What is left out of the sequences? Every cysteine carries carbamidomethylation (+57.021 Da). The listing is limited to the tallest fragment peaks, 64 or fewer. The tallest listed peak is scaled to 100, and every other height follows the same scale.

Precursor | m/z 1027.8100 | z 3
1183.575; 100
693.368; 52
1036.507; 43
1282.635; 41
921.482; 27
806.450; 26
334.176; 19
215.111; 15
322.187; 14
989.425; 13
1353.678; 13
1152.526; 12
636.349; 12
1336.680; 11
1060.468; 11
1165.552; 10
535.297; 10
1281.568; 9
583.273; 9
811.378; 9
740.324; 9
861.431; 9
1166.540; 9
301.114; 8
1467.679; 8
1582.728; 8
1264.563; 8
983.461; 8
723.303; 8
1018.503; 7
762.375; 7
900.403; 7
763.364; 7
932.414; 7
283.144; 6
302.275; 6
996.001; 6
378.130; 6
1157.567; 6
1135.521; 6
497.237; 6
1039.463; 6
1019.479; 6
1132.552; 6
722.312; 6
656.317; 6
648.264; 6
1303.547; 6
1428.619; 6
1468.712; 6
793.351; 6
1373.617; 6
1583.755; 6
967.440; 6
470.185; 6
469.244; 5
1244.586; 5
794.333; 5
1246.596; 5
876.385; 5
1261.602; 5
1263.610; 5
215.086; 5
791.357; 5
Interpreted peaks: 322.19 (y2); 535.30 (y4); 636.35 (y5); 693.37 (y6); 806.45 (y7); 921.48 (y8); 1036.51 (y9); 1183.58 (y10); 1282.64 (y11); 1353.68 (y12); 1582.73 (y14); 334.18 (b3); 497.24 (b4); 740.32 (b6); 1039.46 (b10); 1152.53 (b11); 1281.57 (b12); 1428.62 (b13); 1018.50 (y9-H2O); 1019.48 (y9-NH3); 1165.55 (y10-H2O); 1166.54 (y10-NH3); 722.31 (b6-H2O); 723.30 (b6-NH3); 793.35 (b7-H2O); 794.33 (b7-NH3); 1135.52 (b11-NH3); 1264.56 (b12-NH3); 469.24 (a4); 301.11 (ADN internal); 378.13 (FDD internal)
Candidate: SVFYNEAGGNIEFADNAVFDDIGTNVFR (99%)
Modifications: none
Elemental formula: C138H197N35O46
Error: -2.3 ppm
Intensity explained: 68%
Bonds covered: 18 of 27
From protein: Uncharacterized protein (Esi_0466_0010, D7G262)
Location: 138-165
Organism: Ectocarpus siliculosus
Observed mass: 3080.408 Da

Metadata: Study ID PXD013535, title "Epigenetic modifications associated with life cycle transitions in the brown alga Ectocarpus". The sample derives from Ectocarpus siliculosus. Sample details: strain: Ec32; material: histones from isolated nuclei; extract: acid-extracted histones, SDS-PAGE gel band, protease digest. Cleavage enzyme: trypsin. Instrument: Q Exactive HF-X, HCD.